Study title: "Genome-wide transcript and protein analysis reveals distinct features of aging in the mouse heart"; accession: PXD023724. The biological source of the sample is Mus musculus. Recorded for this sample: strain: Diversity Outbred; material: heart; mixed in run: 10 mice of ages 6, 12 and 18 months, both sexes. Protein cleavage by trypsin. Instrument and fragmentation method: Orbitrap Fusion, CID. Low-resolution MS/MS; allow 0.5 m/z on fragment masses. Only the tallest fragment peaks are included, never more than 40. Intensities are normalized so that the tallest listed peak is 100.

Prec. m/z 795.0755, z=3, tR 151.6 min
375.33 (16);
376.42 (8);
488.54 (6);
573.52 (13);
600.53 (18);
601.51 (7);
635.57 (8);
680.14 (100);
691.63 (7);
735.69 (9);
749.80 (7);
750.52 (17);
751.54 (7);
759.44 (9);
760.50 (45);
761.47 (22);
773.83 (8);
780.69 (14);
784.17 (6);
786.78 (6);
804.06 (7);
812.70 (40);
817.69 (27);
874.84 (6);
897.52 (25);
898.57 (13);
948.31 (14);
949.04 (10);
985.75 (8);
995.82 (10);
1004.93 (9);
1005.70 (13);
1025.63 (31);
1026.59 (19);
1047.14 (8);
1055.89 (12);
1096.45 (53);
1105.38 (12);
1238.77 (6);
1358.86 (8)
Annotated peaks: 375.33 -> y_3+ +TVR, 488.54 -> y_4+ +L, 635.57 -> y_5+ +F, 750.52 -> y_6+ +D, 897.52 -> y_7+ +F, 1025.63 -> y_8+ +Q, 1238.77 -> y_10+ +NV, 812.70 -> y_13++ +PQC[Carbamidomethyl], 600.53 -> b_4+, 760.50 -> b_5+ +C[Carbamidomethyl], 985.75 -> b_7+ +PQ, 573.52 -> b_8++ +C[Carbamidomethyl], 1358.86 -> b_10+ +NV, 680.14 -> b_10++, 817.69 -> b_12++ +QF, 948.31 -> b_14++ +DF, 1004.93 -> b_15++ +L, 1055.89 -> b_16++ +T, 1105.38 -> b_17++ +V, 1096.45 -> b_17-H2O++, 601.51 -> b_4+ M+1, 751.54 -> y_6+ M+1, 761.47 -> b_5+ M+1, 898.57 -> y_7+ M+1, 1026.59 -> y_8+ M+1
Peptide: [TMT6plex]-LTGVC[Carbamidomethyl]PQC[Carbamidomethyl]NVQFDFLTVR (0.99)
Modifications: a TMT 6/10/11-plex tag on the N-terminus, carbamidomethylation on C5 and carbamidomethylation on C8; Formula: C102[13C]4H168N27[15N]O30S2; Explained intensity: 81%; Bond coverage: 12 of 17; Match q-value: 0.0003; Protein match: ABC-type organic anion transporter ABCA8A (Abca8a, Q8K442); Position in protein: 557-574; Species: Mus musculus; Neutral mass: 2382.205 Da; Order taken from the database: L1-V4, P6-Q7, N9-V10